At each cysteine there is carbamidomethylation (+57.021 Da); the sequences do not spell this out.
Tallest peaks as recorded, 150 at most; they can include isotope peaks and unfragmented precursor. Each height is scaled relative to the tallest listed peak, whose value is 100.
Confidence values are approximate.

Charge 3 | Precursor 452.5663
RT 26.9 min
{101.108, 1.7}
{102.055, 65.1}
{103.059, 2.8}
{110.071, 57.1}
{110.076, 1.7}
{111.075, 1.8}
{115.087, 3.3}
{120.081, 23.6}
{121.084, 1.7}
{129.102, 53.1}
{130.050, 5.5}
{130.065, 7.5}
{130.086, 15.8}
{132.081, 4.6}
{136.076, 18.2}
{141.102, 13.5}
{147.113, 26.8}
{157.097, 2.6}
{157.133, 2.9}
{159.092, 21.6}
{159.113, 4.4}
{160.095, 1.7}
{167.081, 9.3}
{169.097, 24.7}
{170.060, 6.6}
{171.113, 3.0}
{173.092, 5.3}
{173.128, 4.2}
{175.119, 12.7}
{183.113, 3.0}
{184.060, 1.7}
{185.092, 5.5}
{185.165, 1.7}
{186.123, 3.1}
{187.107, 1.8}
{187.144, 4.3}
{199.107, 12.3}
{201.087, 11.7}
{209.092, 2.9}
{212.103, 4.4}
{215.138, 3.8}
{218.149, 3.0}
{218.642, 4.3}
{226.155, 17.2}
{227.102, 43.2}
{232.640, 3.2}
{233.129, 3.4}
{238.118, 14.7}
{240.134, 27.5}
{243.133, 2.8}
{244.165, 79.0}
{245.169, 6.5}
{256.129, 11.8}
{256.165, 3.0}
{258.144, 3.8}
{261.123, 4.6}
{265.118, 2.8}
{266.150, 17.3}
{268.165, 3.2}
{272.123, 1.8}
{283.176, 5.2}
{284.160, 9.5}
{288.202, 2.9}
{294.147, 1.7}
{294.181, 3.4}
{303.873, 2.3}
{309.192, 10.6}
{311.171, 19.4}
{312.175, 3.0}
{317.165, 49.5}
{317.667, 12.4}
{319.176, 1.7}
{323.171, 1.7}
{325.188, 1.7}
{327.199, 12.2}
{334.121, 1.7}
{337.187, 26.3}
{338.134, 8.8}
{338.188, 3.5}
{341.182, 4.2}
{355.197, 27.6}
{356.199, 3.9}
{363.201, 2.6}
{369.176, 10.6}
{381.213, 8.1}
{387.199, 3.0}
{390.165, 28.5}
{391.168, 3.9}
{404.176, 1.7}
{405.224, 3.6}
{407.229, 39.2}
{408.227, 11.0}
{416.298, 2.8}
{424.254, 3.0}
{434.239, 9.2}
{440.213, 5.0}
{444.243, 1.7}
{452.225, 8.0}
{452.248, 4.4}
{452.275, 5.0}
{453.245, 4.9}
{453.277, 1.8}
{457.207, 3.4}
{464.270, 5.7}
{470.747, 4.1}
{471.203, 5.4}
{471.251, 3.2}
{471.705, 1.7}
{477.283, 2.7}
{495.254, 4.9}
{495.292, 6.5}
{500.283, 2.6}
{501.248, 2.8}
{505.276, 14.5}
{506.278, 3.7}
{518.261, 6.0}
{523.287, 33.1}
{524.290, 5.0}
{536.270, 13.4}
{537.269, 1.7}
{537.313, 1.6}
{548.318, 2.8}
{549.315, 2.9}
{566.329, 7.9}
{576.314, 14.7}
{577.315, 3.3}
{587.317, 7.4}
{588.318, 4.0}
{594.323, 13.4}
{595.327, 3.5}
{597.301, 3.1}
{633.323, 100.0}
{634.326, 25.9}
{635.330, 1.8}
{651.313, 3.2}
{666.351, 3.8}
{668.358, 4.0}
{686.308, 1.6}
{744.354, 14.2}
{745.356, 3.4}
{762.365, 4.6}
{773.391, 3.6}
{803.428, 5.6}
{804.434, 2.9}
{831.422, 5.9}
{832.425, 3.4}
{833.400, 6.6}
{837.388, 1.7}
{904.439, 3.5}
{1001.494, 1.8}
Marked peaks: y5 at 633.323, y2 at 244.165, imm(E) at 102.055, y1-H2O at 129.102, y5 2+ at 317.165, internal EP at 227.102, y3 at 407.229, b6 at 523.287, internal PEY at 390.165, b4 at 355.197, internal PAA at 240.134, y1 at 147.113, b4-H2O at 337.187, y5 13C at 634.326, b2 at 169.097, imm(Y) at 136.076, internal PSV-H2O at 266.150, y2-H2O at 226.155, y1-NH3 at 130.086, b7-H2O at 576.314, b3-H2O at 238.118, b6-H2O at 505.276, y6-H2O at 744.354, a2 at 141.102, y4 at 536.270, b7 at 594.323, y5 2+ 13C at 317.667, internal EP-CO at 199.107, a4 at 327.199, b3 at 256.129, internal AE at 201.087, internal PAAE at 369.176, internal PSV at 284.160, internal PS-H2O at 167.081, b5-H2O at 434.239, internal PSVP at 381.213, a7 at 566.329, y7 at 833.400, a6 at 495.292, y2 13C at 245.169, y4-H2O at 518.261, internal PS at 185.092, internal AE-CO at 173.092, b6 13C at 524.290, y6 at 762.365, internal YP at 261.123, internal PSVPA at 452.248, internal SV-CO at 159.113, b4 13C at 356.199, internal PEY 13C at 391.168, b6-H2O 13C at 506.278, b7 13C at 595.327, y8 at 904.439, b4-H2O 13C at 338.188, y6-H2O 13C at 745.356, internal YP-CO at 233.129, b7-H2O 13C at 577.315, internal VPA at 268.165, internal EP-H2O at 209.092, imm(E) 13C at 103.059, y9 2+ at 501.248, internal PS-CO at 157.097, internal AAE at 272.123, y9 at 1001.494, y5 13C2 at 635.330, internal SV at 187.107, y4 13C at 537.269, imm(K) at 101.108
Proposed sequence: APSVPAAEPEYPK 99%
PTMs: none
Monoisotopic mass: 1354.6769 Da
Bond coverage: 11 of 12
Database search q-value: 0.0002
Source protein: Adenylate kinase 2, mitochondrial (AK2, P54819)
Protein's organism: Homo sapiens
Residues the ladder does not order: A1-P2

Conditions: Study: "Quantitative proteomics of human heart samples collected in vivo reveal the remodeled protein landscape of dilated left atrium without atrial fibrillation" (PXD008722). The sample material stems from Homo sapiens. Sample details: material: right atrium biopsy; clinical group: mitral valve regurgitation; fraction: 6. The sample was digested using trypsin. Instrument: Q Exactive; fragmentation: HCD.